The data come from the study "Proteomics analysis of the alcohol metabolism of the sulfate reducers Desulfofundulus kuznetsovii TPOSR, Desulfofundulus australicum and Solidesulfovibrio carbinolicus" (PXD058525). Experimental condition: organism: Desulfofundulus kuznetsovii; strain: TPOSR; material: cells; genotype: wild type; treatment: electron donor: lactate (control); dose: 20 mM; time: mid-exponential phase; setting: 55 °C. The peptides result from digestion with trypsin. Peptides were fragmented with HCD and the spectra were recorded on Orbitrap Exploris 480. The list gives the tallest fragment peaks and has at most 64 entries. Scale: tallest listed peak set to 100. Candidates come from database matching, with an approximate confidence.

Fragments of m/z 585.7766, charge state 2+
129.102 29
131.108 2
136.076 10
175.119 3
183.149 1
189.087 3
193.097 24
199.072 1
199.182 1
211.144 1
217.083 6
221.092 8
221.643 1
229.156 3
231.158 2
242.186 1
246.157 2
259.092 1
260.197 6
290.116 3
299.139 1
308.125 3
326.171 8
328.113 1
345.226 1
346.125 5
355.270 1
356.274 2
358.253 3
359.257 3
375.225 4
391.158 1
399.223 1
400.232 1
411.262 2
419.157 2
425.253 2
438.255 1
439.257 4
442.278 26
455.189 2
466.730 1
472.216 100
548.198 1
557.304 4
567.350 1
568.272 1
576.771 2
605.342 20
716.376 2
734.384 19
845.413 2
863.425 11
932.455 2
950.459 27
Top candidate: GYSEEYPVAR
Conf.: confident, 99%
Other contenders: n/a
Modified residues: none; Chemical formula: C52H75N13O18; Monoisotopic mass: 1169.5353 Da; Precursor mass error: +2.9 ppm; Bonds covered: 8 of 9; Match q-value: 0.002; Order taken from the database: G1-Y2
Annotated peaks: 136.076 -> Imm-Y, 175.119 -> y1, 189.087 -> int(SE-CO), 193.097 -> a2, 199.072 -> int(SE-H2O), 217.083 -> int(SE), 221.092 -> b2, 246.157 -> y2, 259.092 -> int(EE), 290.116 -> b3-H2O, 308.125 -> b3, 328.113 -> int(SEE-H2O), 345.226 -> y3, 346.125 -> int(SEE), 419.157 -> b4-H2O, 425.253 -> y4-NH3, 442.278 -> y4, 466.730 -> y8-H2O 2+, 548.198 -> b5-H2O, 576.771 -> precursor-H2O 2+, 605.342 -> y5, 716.376 -> y6-H2O, 734.384 -> y6, 845.413 -> y7-H2O, 863.425 -> y7, 932.455 -> y8-H2O, 950.459 -> y8